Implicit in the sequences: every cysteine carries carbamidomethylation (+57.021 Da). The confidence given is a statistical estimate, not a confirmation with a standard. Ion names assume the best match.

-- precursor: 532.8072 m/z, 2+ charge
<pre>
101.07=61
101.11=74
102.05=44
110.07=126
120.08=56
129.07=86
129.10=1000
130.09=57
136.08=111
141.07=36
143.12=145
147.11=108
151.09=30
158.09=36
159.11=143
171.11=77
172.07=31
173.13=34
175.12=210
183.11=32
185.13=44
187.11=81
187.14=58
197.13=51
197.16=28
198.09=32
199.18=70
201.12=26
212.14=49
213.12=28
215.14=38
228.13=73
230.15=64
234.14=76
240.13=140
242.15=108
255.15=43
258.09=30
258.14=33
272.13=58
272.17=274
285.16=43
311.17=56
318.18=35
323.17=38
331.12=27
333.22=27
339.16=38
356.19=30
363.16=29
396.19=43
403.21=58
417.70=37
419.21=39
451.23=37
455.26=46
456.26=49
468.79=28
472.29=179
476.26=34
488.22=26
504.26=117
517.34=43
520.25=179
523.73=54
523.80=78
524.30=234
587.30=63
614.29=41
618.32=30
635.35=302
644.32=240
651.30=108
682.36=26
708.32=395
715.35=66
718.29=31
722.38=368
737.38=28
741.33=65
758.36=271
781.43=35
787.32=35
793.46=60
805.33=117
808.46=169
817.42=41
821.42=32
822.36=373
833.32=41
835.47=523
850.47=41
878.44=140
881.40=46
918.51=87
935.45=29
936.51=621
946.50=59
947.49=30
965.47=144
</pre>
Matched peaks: y1 +R = 175.12, y4 +PSL = 472.29, y5 +Y = 635.35, y5(2+) = 318.18, y6 +S = 722.38, y7 +L = 835.47, y8 +T = 936.51, b2 +KT = 230.15, y1-17 = 158.09, y4-17 = 455.26, y4-17(2+) = 228.13, y5-17 = 618.32, y8-18 = 918.51, b2-18 = 212.14, b2-17 = 213.12, a1 = 101.11, prec-18(2+) = 523.80, Imm-Y = 136.08
Potential peptides:
  KTLSYPSLR | 99%
Mods: none | Chemical formula: C48H81N13O14 | Monoisotopic mass: 1063.6026 Da | Share of listed intensity explained: 29% | Bonds covered: 6 of 8 | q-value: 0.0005 | Precursor neutral mass: 1063.600 Da | Residues the ladder does not order: P6-L8
Probable co-eluting peptide: AGLNGM[Oxidation]TMPR/2 at m/z 532.25, with b2 = 129.07, b3 = 242.15, y2 = 272.17, b4 = 356.19, y3 = 403.21, y4 = 504.26, y5 = 651.30, y6 = 708.32, y7 = 822.36

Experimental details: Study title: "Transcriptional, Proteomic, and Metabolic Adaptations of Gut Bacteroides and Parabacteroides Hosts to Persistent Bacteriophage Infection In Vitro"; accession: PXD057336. Peptides were generated by digestion with trypsin. Acquisition: HCD on Orbitrap Exploris 480.